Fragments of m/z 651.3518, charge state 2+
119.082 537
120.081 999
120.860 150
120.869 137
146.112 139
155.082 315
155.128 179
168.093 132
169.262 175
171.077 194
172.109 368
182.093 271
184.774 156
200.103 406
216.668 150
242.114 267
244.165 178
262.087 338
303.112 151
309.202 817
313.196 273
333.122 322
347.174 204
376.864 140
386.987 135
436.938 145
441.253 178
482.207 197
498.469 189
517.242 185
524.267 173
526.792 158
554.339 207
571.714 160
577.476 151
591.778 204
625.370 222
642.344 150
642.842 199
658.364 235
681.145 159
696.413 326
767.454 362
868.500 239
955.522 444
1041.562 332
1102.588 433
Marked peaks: 155.13 -> y1+ +K[Label:13C(6)15N(2)]; 313.20 -> y3+ +SA; 441.25 -> y4+ +Q; 554.34 -> y5+ +L; 625.37 -> y6+ +A; 696.41 -> y7+ +A; 767.45 -> y8+ +A; 868.50 -> y9+ +T; 955.52 -> y10+ +S; 1102.59 -> y11+ +F; 200.10 -> b2+ +QA; 347.17 -> b3+ +F; 182.09 -> b2-H2O+; 517.24 -> b5-H2O+; 172.11 -> a2+; 642.34 -> p-H2O++; 642.84 -> p-NH3++; 120.08 -> immonium F
Candidate sequences:
#1 QAFSTAAALQSAK[Label:13C(6)15N(2)]	0.99
Mods: a heavy SILAC label on K13
Chemical formula: C50[13C]6H92N14[15N]2O19
Calculated monoisotopic mass: 1300.6867 Da
Error: +1.8 ppm
Cleavages seen: 10 of 12
Protein's organism: Homo sapiens
Precursor neutral mass: 1300.689 Da

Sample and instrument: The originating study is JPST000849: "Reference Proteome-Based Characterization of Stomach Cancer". Sample source (organism): Homo sapiens. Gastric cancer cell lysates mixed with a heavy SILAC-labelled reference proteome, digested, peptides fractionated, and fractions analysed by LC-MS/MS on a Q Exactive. enzyme=trypsin. Instrument and fragmentation method: Q Exactive, HCD.